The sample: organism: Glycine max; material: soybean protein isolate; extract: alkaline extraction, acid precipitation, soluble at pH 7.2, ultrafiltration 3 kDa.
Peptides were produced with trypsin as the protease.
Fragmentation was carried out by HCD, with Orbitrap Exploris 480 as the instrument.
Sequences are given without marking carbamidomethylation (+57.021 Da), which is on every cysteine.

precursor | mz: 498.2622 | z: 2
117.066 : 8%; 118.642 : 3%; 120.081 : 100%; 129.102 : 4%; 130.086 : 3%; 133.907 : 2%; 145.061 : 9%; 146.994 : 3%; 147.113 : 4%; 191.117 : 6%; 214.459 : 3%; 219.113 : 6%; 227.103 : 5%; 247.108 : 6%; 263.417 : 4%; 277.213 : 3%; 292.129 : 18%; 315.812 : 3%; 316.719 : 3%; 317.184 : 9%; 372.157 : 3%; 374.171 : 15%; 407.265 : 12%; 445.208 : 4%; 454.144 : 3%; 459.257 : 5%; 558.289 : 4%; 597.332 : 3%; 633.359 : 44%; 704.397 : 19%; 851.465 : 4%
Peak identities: {"147.113": "y1 +K", "407.265": "y3 +FL", "633.359": "y5 +PE", "317.184": "y5^2+", "704.397": "y6 +A", "851.465": "y7 +F", "145.061": "b2 +SG", "292.129": "b3 +F", "129.102": "y1-18", "130.086": "y1-17", "117.066": "a2", "191.117": "internal-FA-28", "219.113": "internal-FA", "227.103": "internal-PE", "374.171": "internal-PEF", "445.208": "internal-FAPE", "120.081": "Imm-F"}
Shortlist: {"SGFAPEFLK": "99%"}
Share of listed intensity explained: 85%
Backbone bonds with an ion: 5 of 8
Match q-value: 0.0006
Protein match: Glycinin G2 (GY2, P04405)
Precursor neutral mass: 994.510 Da
Cleavage: one end was not made by the enzyme
Order taken from the database: S1-G2, P5-E6, F7-L8